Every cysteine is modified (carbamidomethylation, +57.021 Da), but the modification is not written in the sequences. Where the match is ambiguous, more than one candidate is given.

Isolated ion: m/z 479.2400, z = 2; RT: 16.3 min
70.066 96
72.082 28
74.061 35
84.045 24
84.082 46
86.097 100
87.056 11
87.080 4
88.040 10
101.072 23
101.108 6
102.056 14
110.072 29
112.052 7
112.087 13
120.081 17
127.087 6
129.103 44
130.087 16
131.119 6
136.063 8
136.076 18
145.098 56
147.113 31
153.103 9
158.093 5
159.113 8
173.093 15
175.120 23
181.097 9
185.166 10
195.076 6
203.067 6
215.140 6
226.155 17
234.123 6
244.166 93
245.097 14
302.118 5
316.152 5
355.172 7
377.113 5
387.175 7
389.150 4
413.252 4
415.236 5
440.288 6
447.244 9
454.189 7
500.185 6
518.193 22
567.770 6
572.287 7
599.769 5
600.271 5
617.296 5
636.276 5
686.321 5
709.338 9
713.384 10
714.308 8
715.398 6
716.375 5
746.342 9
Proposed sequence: PM(ox)GSEPVPK
Probability correct: 98%
Calculated mass: 956.4637 Da
Precursor error: +1.8 ppm
Explained intensity: 49%
Cleavages seen: 6 of 8
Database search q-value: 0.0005
Source protein: Electrogenic aspartate/glutamate antiporter SLC25A13, mitochondrial (SLC25A13, Q9UJS0)
Taxon: Homo sapiens
Residues whose order the peaks leave open: P1-M2, P6-V7
Assigned peaks:
70.07: imm P
244.17: y2
84.08: imm K-NH3
129.10: y1-H2O
147.11: y1
72.08: imm V
84.05: imm E-H2O
518.19: b5
226.16: y2-H2O
130.09: y1-NH3
102.06: imm E
245.10: b2
713.38: y7
181.10: b2-CH4SO
447.24: precursor-CH4SO(2+)
714.31: b7
101.11: imm K
440.29: y4
500.19: b5-H2O
686.32: a7
302.12: b3
389.15: b4

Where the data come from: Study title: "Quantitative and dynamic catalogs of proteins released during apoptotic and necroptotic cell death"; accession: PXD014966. The sample derives from Homo sapiens. Experimental condition: time: 1 h; method: label-free. Enzymatic digestion was performed using trypsin. Fragmentation was carried out by HCD.